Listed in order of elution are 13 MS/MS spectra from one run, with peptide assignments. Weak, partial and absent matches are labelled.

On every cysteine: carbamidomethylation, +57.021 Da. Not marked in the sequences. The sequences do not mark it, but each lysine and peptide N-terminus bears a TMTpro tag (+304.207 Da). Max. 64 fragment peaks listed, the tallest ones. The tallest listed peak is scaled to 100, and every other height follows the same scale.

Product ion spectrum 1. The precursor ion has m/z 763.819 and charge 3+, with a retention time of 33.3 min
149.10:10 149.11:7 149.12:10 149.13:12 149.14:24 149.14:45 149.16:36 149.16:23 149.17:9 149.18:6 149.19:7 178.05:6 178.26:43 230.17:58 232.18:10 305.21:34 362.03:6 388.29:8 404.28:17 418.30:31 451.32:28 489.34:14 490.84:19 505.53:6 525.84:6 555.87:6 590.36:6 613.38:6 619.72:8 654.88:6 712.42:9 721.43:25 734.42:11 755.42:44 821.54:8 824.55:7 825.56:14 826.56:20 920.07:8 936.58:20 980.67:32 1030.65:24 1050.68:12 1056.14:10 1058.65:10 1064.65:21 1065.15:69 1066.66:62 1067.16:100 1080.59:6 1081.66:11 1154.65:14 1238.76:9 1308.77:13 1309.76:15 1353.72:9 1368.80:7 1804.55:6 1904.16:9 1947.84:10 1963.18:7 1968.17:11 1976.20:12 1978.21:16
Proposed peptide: LAKEEEPKK picked at isotope +1 (0.99)
Chemical formula: C79[13C]28H182N16[15N]8O28
Taxon: Mus musculus
Residues the ladder does not order: K3-E4, P7-K8
What each peak is: 451.32 -> y1, 980.67 -> y3, 490.84 -> y3 2+, 1238.76 -> y5, 418.30 -> b1, 489.34 -> b2, 1050.68 -> b4, 525.84 -> b4 2+, 590.36 -> b5 2+, 1308.77 -> b6, 654.88 -> b6 2+, 305.21 -> cleaved tag

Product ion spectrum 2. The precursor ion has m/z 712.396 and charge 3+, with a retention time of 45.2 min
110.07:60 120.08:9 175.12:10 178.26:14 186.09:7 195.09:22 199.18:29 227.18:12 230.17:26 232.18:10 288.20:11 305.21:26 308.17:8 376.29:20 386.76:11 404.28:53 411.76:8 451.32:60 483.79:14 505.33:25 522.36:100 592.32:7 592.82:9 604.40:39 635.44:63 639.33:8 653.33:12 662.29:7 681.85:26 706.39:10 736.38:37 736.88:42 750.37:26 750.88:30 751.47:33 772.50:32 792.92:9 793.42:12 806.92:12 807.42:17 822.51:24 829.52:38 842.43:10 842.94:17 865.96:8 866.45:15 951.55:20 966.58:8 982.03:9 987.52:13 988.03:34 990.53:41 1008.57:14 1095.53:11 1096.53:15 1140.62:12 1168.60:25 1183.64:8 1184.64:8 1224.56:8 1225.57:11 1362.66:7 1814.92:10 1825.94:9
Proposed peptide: VTVFAEGCHGHLAK picked at isotope +1 (0.99)
Chemical formula: C83[13C]14H154N22[15N]4O25S
Taxon: Mus musculus
Residues the ladder does not order: none
What each peak is: 451.32 -> y1, 522.36 -> y2, 635.44 -> y3, 772.50 -> y4, 386.76 -> y4 2+, 829.52 -> y5, 966.58 -> y6, 483.79 -> y6 2+, 1183.64 -> y8, 592.32 -> y8 2+, 865.96 -> y13 2+, 404.28 -> b1, 505.33 -> b2, 604.40 -> b3, 751.47 -> b4, 822.51 -> b5, 951.55 -> b6, 1008.57 -> b7, 1168.60 -> b8, 653.33 -> b9 2+, 681.85 -> b10 2+, 750.37 -> b11 2+, 806.92 -> b12 2+, 842.43 -> b13 2+, 376.29 -> a1, 706.39 -> precursor-NH3 3+, 195.09 -> int HG, 308.17 -> int GHL, 110.07 -> immonium H, 120.08 -> immonium F, 305.21 -> cleaved tag, 592.82 -> y8 2+ isotope, 750.88 -> b11 2+ isotope, 807.42 -> b12 2+ isotope, 842.94 -> b13 2+ isotope, 866.45 -> y13 2+ isotope, 1184.64 -> y8 isotope

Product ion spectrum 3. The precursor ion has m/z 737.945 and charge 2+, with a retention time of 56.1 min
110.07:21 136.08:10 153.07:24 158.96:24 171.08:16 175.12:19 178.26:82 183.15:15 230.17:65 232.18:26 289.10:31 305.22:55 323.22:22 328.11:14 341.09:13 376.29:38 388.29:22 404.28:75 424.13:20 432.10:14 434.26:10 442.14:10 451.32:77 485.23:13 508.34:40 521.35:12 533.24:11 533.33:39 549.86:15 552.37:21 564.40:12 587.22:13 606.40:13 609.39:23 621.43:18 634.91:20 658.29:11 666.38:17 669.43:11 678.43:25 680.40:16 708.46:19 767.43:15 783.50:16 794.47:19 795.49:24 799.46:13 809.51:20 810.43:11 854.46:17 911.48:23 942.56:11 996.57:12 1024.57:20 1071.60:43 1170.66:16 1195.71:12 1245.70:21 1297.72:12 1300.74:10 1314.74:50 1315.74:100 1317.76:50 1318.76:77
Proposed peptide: VEFSSGLK (0.99)
Chemical formula: C55[13C]14H113N11[15N]4O19
Taxon: Mus musculus
Cleavage: one end was not made by the enzyme
Residues the ladder does not order: none
What each peak is: 451.32 -> y1, 564.40 -> y2, 621.43 -> y3, 708.46 -> y4, 795.49 -> y5, 942.56 -> y6, 1071.60 -> y7, 404.28 -> b1, 533.33 -> b2, 680.40 -> b3, 767.43 -> b4, 854.46 -> b5, 911.48 -> b6, 1024.57 -> b7, 376.29 -> a1, 996.57 -> a7, 305.22 -> cleaved tag

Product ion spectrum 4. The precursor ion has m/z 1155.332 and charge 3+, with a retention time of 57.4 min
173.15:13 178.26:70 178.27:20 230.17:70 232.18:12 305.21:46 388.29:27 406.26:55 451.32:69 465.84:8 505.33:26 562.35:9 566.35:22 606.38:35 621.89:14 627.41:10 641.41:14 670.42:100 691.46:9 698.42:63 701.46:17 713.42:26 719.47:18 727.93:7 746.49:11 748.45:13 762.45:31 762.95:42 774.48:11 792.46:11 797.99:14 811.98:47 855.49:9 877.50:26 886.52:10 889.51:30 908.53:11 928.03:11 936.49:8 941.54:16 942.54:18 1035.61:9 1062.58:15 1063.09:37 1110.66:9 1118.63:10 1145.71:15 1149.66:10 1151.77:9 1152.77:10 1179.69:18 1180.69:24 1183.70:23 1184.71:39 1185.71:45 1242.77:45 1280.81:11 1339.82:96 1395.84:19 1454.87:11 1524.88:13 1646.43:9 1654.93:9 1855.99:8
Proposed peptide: TVTIKEDQVMQQN(deam)PPKFDK (0.60); else TVTIKEDQVMQQNPPKFDK picked at isotope +1 (0.30)
Taxon: Mus musculus
What each peak is for the first candidate: 451.32 -> y1, 566.35 -> y2, 713.42 -> y3, 1145.71 -> y4, 1242.77 -> y5, 621.89 -> y5 2+, 1339.82 -> y6, 670.42 -> y6 2+, 727.93 -> y7 2+, 406.26 -> b1, 505.33 -> b2, 606.38 -> b3, 719.47 -> b4, 1151.77 -> b5, 1280.81 -> b6, 1395.84 -> b7, 698.42 -> b7 2+, 762.45 -> b8 2+, 811.98 -> b9 2+, 877.50 -> b10 2+, 941.54 -> b11 2+, 1063.09 -> b13 2+, 701.46 -> b4-H2O, 1149.66 -> precursor-NH3 3+, 562.35 -> int KE, 627.41 -> int PPK, 774.48 -> int PPKF, 792.46 -> int PKFD, 889.51 -> int PPKFD, 305.21 -> cleaved tag, 762.95 -> b8 2+ isotope, 1152.77 -> b5 isotope

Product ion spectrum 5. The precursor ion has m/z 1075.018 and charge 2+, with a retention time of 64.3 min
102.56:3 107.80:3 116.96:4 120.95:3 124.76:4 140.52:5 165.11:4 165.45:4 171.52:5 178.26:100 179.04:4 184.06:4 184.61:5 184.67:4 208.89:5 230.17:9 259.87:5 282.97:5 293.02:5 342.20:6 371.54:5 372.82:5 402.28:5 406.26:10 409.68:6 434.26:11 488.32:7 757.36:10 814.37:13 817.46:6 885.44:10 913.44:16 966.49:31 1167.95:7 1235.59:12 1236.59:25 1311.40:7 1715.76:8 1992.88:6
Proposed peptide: EYCGVPGDGYEELIRS picked at isotope +1 (0.90)
Chemical formula: C87[13C]7H143N21[15N]2O32S
Taxon: Mus musculus
Residues the ladder does not order: Y2-C3, P6-D8, G9-E12, L13-S16
What each peak is: 488.32 -> y4, 966.49 -> y8, 1235.59 -> y11, 434.26 -> b1, 757.36 -> b3, 814.37 -> b4, 913.44 -> b5, 406.26 -> a1, 885.44 -> a5, 1236.59 -> y11 isotope

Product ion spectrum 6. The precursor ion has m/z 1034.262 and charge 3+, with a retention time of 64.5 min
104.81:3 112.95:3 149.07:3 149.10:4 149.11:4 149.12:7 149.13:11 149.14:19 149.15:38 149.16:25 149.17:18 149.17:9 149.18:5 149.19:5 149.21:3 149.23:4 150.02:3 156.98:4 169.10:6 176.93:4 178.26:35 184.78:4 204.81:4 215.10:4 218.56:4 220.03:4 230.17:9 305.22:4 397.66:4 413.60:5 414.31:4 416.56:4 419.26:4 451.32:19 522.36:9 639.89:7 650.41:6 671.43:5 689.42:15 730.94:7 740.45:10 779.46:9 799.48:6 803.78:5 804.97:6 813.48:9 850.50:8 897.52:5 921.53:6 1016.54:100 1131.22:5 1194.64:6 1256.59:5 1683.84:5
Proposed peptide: NLKEQGVTFPAIGSQAAEQAK picked at isotope +1 (0.95)
Chemical formula: C119[13C]21H230N30[15N]6O41
Taxon: Mus musculus
Residues the ladder does not order: L2-G6, T8-F9, P10-A11, I12-Q15
What each peak is: 451.32 -> y1, 522.36 -> y2, 650.41 -> y3, 779.46 -> y4, 850.50 -> y5, 921.53 -> y6, 419.26 -> b1, 639.89 -> b6 2+, 689.42 -> b7 2+, 813.48 -> b9 2+, 897.52 -> b11 2+, 730.94 -> b8-H2O 2+, 804.97 -> b9-NH3 2+, 305.22 -> cleaved tag

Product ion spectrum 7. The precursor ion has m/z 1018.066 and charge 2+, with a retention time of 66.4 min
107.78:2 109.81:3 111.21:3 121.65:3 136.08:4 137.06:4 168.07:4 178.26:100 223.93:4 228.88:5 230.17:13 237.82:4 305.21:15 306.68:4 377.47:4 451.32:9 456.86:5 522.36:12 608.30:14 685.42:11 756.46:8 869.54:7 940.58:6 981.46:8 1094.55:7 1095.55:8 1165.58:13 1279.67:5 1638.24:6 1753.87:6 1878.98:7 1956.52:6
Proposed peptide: MGDTNTGLALAYAK picked at isotope +1 (0.99)
Chemical formula: C77[13C]14H150N18[15N]4O27S
Taxon: Mus musculus
Residues the ladder does not order: M1-D3, T4-G7
What each peak is: 451.32 -> y1, 522.36 -> y2, 685.42 -> y3, 756.46 -> y4, 869.54 -> y5, 940.58 -> y6, 608.30 -> b3, 981.46 -> b7, 1094.55 -> b8, 1165.58 -> b9, 136.08 -> immonium Y, 305.21 -> cleaved tag, 1095.55 -> b8 isotope

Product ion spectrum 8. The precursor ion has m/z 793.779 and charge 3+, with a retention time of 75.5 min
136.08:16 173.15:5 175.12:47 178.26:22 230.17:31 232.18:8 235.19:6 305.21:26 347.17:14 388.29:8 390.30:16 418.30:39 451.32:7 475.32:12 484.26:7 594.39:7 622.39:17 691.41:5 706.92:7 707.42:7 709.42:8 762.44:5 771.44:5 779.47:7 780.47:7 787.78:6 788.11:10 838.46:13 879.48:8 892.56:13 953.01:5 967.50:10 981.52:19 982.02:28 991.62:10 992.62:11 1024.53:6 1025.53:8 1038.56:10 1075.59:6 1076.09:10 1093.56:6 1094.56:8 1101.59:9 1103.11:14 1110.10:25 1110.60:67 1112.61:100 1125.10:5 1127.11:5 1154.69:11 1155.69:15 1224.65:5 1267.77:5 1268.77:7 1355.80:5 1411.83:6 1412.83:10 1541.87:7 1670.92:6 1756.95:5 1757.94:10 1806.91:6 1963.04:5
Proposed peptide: LGFSEEGSLYVLKGDR picked at isotope +1 (0.99)
Chemical formula: C95[13C]14H174N22[15N]4O32
Taxon: Mus musculus
Residues the ladder does not order: G14-D15
What each peak is: 175.12 -> y1, 347.17 -> y3, 779.47 -> y4, 892.56 -> y5, 991.62 -> y6, 1154.69 -> y7, 1267.77 -> y8, 1411.83 -> y10, 1756.95 -> y13, 418.30 -> b1, 475.32 -> b2, 622.39 -> b3, 709.42 -> b4, 838.46 -> b5, 967.50 -> b6, 1024.53 -> b7, 1224.65 -> b9, 762.44 -> y4-NH3, 691.41 -> b4-H2O, 1093.56 -> b8-H2O, 390.30 -> a1, 594.39 -> a3, 787.78 -> precursor-NH3 3+, 136.08 -> immonium Y, 305.21 -> cleaved tag, 780.47 -> y4 isotope, 788.11 -> precursor-NH3 3+ isotope, 992.62 -> y6 isotope, 1025.53 -> b7 isotope, 1094.56 -> b8-H2O isotope, 1155.69 -> y7 isotope, 1268.77 -> y8 isotope, 1412.83 -> y10 isotope, 1757.94 -> y13 isotope

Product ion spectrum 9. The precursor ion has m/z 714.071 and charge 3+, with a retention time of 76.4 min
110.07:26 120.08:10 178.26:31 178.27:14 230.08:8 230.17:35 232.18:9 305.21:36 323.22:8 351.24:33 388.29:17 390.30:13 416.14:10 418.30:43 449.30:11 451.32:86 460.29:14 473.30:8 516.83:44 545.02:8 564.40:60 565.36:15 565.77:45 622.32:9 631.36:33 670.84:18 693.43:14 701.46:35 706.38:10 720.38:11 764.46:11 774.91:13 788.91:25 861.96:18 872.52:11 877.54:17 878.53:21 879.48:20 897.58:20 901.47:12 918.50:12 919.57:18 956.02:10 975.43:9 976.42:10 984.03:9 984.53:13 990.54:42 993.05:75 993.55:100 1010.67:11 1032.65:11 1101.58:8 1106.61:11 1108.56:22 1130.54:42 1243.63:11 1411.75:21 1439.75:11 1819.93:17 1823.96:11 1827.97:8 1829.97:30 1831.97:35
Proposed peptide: LFQADNDLPVHLK with a sodium ion in place of a proton (+21.982 Da); the site is not settled (0.90)
Taxon: Mus musculus
What each peak is: 451.32 -> y1, 564.40 -> y2, 701.46 -> y3, 351.24 -> y3 2+, 897.58 -> y5, 449.30 -> y5 2+, 1010.67 -> y6, 631.36 -> y8 2+, 861.96 -> y12 2+, 418.30 -> b1, 565.36 -> b2, 693.43 -> b3, 764.46 -> b4, 879.48 -> b5, 1130.54 -> b7, 1243.63 -> b8, 1439.75 -> b10, 788.91 -> b11 2+, 390.30 -> a1, 1411.75 -> a10, 230.08 -> int DN, 110.07 -> immonium H, 120.08 -> immonium F, 305.21 -> cleaved tag

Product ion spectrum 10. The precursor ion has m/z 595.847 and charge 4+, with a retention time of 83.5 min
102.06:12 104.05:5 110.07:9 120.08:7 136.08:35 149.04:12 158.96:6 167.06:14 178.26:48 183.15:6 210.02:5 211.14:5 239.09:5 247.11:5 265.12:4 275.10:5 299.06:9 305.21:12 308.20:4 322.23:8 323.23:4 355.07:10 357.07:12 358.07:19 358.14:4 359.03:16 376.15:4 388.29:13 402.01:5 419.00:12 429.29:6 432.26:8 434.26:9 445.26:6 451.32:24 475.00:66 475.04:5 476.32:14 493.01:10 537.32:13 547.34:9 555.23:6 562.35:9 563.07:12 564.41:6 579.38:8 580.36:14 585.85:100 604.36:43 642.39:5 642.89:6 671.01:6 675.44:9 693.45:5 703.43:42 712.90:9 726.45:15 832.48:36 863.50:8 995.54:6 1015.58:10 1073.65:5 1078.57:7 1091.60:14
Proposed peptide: ELGVEYTLPPLHFQK picked at isotope +1 (0.99)
Chemical formula: C100[13C]14H177N21[15N]4O29
Taxon: Mus musculus
Residues the ladder does not order: P10-L11
What each peak is: 451.32 -> y1, 579.38 -> y2, 726.45 -> y3, 863.50 -> y4, 432.26 -> y4 2+, 1073.65 -> y6, 537.32 -> y6 2+, 585.85 -> y7 2+, 642.39 -> y8 2+, 434.26 -> b1, 547.34 -> b2, 604.36 -> b3, 703.43 -> b4, 832.48 -> b5, 995.54 -> b6, 562.35 -> y2-NH3, 1078.57 -> b7-H2O, 675.44 -> a4, 183.15 -> int LP-CO, 211.14 -> int LP, 247.11 -> int YT-H2O, 265.12 -> int YT, 308.20 -> int LPP, 445.26 -> int PPLH, 102.06 -> immonium E, 110.07 -> immonium H, 120.08 -> immonium F, 136.08 -> immonium Y, 305.21 -> cleaved tag, 642.89 -> y8 2+ isotope

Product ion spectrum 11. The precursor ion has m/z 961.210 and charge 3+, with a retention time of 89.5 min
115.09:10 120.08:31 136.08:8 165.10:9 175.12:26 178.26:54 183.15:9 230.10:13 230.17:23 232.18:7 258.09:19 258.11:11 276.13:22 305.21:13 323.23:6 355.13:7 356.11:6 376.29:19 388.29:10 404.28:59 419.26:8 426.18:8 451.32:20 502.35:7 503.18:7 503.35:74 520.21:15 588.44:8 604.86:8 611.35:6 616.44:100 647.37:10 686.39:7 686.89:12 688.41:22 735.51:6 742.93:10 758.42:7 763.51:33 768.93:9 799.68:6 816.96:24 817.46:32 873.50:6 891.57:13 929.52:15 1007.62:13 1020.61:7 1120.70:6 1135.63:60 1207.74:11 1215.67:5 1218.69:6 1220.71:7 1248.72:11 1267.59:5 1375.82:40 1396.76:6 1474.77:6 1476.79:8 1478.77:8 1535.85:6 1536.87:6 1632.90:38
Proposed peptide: VVIFQEDIPCPASLSVVKDR picked at isotope +1 (0.99)
Chemical formula: C117[13C]14H216N28[15N]4O37S
Taxon: Mus musculus
Residues the ladder does not order: P11-A12, S15-D19
What each peak is: 175.12 -> y1, 1007.62 -> y6, 1120.70 -> y7, 1207.74 -> y8, 1375.82 -> y10, 688.41 -> y10 2+, 1535.85 -> y11, 1632.90 -> y12, 816.96 -> y12 2+, 873.50 -> y13 2+, 404.28 -> b1, 503.35 -> b2, 616.44 -> b3, 763.51 -> b4, 891.57 -> b5, 1020.61 -> b6, 1135.63 -> b7, 1248.72 -> b8, 376.29 -> a1, 588.44 -> a3, 735.51 -> a4, 230.10 -> int PC-CO, 258.09 -> int PC, 258.11 -> int QE, 276.13 -> int FQ, 426.18 -> int PCPA, 520.21 -> int FQED, 120.08 -> immonium F, 305.21 -> cleaved tag, 817.46 -> y12 2+ isotope

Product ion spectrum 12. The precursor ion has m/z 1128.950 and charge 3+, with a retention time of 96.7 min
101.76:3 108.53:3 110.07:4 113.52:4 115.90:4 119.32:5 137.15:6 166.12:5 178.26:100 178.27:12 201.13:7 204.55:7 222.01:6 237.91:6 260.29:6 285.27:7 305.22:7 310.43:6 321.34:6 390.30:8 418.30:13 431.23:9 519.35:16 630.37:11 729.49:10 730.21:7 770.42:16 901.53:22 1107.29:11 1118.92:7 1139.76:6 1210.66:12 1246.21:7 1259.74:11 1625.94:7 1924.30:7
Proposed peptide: LTPIGDPTM(ox)VVEWLHDGKPLEAANR picked at isotope +1 (0.55); else LTPIGDPTMVVEW(ox)LHDGKPLEAANR picked at isotope +1 (0.20); else LTPIGDPTMVVEWLH(ox)DGKPLEAANR picked at isotope +1 (0.10)
Taxon: Mus musculus
What each peak is for the first candidate: 431.23 -> y4, 770.42 -> y7, 1259.74 -> y9, 630.37 -> y9 2+, 418.30 -> b1, 519.35 -> b2, 729.49 -> b4, 901.53 -> b6, 390.30 -> a1, 110.07 -> immonium H, 305.22 -> cleaved tag

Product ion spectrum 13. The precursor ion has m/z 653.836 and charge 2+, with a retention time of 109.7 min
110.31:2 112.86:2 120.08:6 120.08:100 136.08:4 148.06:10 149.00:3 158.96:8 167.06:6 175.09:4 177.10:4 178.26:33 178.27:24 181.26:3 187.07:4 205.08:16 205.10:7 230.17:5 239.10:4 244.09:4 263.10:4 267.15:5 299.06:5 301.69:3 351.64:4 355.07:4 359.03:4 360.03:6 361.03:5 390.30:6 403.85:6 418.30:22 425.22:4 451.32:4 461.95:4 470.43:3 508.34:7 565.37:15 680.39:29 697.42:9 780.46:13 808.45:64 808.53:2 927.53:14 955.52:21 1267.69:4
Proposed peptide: LFDQFFGE (0.99)
Chemical formula: C57[13C]7H88N10[15N]2O17
Cleavage: one end was not made by the enzyme
Residues the ladder does not order: none
What each peak is: 148.06 -> y1, 205.08 -> y2, 418.30 -> b1, 565.37 -> b2, 680.39 -> b3, 808.45 -> b4, 955.52 -> b5, 187.07 -> y2-H2O, 390.30 -> a1, 780.46 -> a4, 927.53 -> a5, 177.10 -> int FG-CO, 205.10 -> int FG, 244.09 -> int DQ, 263.10 -> int FD, 120.08 -> immonium F

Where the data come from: Sample source (organism): Mus musculus. The sample: material: heart. Digestion was done with trypsin. The fragmentation method was HCD, and the measurements were made on Orbitrap Fusion Lumos.